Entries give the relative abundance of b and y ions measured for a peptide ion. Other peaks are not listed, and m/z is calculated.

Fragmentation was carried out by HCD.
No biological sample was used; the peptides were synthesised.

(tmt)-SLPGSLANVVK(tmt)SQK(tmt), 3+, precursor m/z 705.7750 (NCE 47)
317.202 100 b1
376.276 23 y1
430.286 38 b2
474.816 2 y4^2+
504.334 6 y2
524.350 3 y5^2+
527.339 1 b3
573.884 1 y6^2+
584.361 7 b4
591.366 19 y3
630.906 1 y7^2+
666.424 2 y8^2+
671.393 16 b5
766.482 1 y10^2+
784.477 6 b6
843.519 1 y12^2+
855.514 4 b7
948.624 5 y4
969.557 6 b8
1047.693 3 y5
1068.625 2 b9

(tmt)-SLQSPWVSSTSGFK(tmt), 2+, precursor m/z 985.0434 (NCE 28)
317.202 25 b1
376.276 50 y1
430.286 50 b2
558.345 75 b3
645.377 100 b4
942.509 50 y7
1027.577 25 b7
1324.710 25 y10

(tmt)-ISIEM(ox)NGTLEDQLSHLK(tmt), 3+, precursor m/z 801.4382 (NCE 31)
313.713 40 y3^2+
343.254 26 b1
357.229 42 y4^2+
376.276 74 y1
413.771 15 y5^2+
430.286 7 b2
477.800 24 y6^2+
489.360 70 y2
535.314 30 y7^2+
543.370 22 b3
599.835 7 y8^2+
626.419 55 y3
656.377 17 y9^2+
672.413 31 b4
713.451 100 y4
735.412 7 y11^2+
792.433 16 y12^2+
819.448 8 b5
826.535 34 y5
933.491 7 b6
954.593 8 y6
957.477 7 b15^2+
990.513 7 b7
1014.019 17 b16^2+
1030.530 15 y16^2+
1069.620 22 y7
1091.560 26 b8
1198.663 21 y8
1204.645 12 b9
1333.687 13 b10
1448.714 23 b11
1576.773 5 b12
1689.857 5 b13

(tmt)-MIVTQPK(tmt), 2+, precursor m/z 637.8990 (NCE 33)
361.211 45 b1
376.276 31 y1
473.328 100 y2
474.295 44 b2
573.363 38 b3
601.387 15 y3
674.411 23 b4
702.435 34 y4
801.503 25 y5
802.469 41 b5
914.587 23 y6

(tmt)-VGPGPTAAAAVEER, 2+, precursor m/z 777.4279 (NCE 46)
175.119 100 y1
304.162 76 y2
329.239 61 b1
386.260 45 b2
433.204 9 y3
483.313 3 b3
532.273 7 y4
540.334 40 b4
603.310 9 y5
674.347 9 y6
738.435 12 b6
745.384 10 y7
809.472 14 b7
816.421 10 y8
880.509 11 b8
917.469 4 y9
951.546 8 b9
1014.521 6 y10
1022.583 4 b10
1071.543 7 y11
1168.596 5 y12
1225.617 9 y13

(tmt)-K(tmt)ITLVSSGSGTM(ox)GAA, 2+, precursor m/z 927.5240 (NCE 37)
161.092 7 y2
218.114 4 y3
365.149 12 y4
587.428 92 b1
594.392 25 b7^2+
622.903 50 b8^2+
666.419 66 b9^2+
694.929 77 b10^2+
700.512 44 b2
745.453 63 b11^2+
801.560 71 b3
818.971 11 b12^2+
847.482 13 b13^2+
914.644 100 b4
1013.712 80 b5
1100.744 33 b6
1187.776 17 b7
1244.798 22 b8
1331.830 14 b9
1388.851 13 b10
1489.899 4 b11

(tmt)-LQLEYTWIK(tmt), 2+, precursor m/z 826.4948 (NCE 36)
343.254 37 b1
376.276 100 y1
471.313 37 b2
489.360 31 y2
584.397 17 b3
675.439 19 y3
713.440 33 b4
776.487 15 y4
876.503 15 b5
939.550 14 y5
977.551 19 b6
1068.593 11 y6
1163.630 7 b7
1181.677 9 y7
1276.714 8 b8
1309.735 7 y8